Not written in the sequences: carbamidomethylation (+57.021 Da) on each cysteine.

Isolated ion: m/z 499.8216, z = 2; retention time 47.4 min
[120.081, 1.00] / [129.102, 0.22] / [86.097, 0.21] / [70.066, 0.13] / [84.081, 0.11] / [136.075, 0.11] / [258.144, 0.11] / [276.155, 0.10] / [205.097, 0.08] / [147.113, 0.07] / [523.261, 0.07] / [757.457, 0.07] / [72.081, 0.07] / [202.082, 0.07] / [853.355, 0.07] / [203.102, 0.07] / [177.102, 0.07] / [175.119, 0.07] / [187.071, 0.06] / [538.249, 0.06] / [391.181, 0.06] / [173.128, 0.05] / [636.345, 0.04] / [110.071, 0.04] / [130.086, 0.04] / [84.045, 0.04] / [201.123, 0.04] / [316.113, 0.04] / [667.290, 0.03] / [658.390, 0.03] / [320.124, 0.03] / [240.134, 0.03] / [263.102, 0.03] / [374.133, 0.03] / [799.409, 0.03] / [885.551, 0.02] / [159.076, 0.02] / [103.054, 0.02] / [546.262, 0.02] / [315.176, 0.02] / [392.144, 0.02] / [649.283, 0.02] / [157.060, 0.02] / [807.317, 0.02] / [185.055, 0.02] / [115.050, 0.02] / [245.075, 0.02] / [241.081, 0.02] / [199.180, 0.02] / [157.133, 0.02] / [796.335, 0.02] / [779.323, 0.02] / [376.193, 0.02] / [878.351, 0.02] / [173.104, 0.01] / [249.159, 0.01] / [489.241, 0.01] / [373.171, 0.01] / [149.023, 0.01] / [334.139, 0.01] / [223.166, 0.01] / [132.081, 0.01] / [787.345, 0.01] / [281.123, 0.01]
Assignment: IKVEQIIR
Chance of being right: 0.90
PTMs: none | Error: +0.2 ppm | Intensity explained: 16% | Bonds covered: 4 of 7 | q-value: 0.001 | Taxon: Schistosoma mansoni | Measured neutral mass: 997.629 Da
Peak annotations: 72.081 = imm(V), 84.045 = imm(E-H2O), 84.081 = imm(K-NH3), 86.097 = imm(L/I), 175.119 = y1, 658.390 = y5, 757.457 = y6, 885.551 = y7
Probably co-isolated: FGEEFDEK/2 at m/z 500.72, with 147.113 = y1, 205.097 = b2, 276.155 = y2, 334.139 = b3, 391.181 = y3, 538.249 = y4, 667.290 = y5, 796.335 = y6, 853.355 = y7

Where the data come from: Sampled organism(s): Schistosoma mansoni. Protease: trypsin.